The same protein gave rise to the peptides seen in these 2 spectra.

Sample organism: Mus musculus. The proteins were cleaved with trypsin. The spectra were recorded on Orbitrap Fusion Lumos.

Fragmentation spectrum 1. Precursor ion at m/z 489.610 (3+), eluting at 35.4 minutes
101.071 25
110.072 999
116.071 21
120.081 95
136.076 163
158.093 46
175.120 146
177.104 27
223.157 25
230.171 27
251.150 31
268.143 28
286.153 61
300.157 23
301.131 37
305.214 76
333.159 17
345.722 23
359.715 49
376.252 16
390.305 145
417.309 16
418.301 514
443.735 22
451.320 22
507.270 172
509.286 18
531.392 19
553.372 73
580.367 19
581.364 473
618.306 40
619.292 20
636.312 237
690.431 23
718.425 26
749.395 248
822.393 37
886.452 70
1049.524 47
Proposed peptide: [TMTpro]-LYHLEGFQR (99%)
Peak identities: imm Q = 101.071, imm H = 110.072, imm F = 120.081, imm Y = 136.076, y1-NH3+ = 158.093, y1+ = 175.120, HL-CO internal = 223.157, HL internal = 251.150, y2-NH3+ = 286.153, LEG internal = 300.157, YH internal = 301.131, whole tag = 305.214, GFQ internal = 333.159, b3++ = 359.715, a1+ = 390.305, b1+ = 418.301, y7++ = 443.735, y4+ = 507.270, b6++ = 509.286, a2+ = 553.372, b2+ = 581.364, y5-H2O+ = 618.306, y5-NH3+ = 619.292, y5+ = 636.312, a3+ = 690.431, b3+ = 718.425, y6+ = 749.395, y7+ = 886.452, y8+ = 1049.524

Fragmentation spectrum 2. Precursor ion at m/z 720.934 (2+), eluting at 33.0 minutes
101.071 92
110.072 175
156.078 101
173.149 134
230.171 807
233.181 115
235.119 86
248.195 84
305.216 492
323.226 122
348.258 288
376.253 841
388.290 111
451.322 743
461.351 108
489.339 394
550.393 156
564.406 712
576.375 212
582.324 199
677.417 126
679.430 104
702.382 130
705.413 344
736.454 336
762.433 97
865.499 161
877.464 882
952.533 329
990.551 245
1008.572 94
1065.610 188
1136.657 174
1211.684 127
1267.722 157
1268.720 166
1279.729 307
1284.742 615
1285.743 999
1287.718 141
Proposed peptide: [TMTpro]-ALSEGDLK[TMTpro] (99%)
Peak identities: whole tag = 305.216, a1+ = 348.258, b1+ = 376.253, y1+ = 451.322, b2+ = 489.339, y2+ = 564.406, b3+ = 576.375, a4+ = 677.417, y3+ = 679.430, b4+ = 705.413, y4+ = 736.454, b5+ = 762.433, y5+ = 865.499, b6+ = 877.464, y6+ = 952.533, b7+ = 990.551, y7+ = 1065.610

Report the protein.
PH and SEC7 domain-containing protein 2 (Psd2, Q6P1I6).

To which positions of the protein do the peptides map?
LYHLEGFQR (318-326), ALSEGDLK (560-567).

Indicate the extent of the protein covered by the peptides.
Residues covered: 17; residues in the protein: 770; coverage: 2%.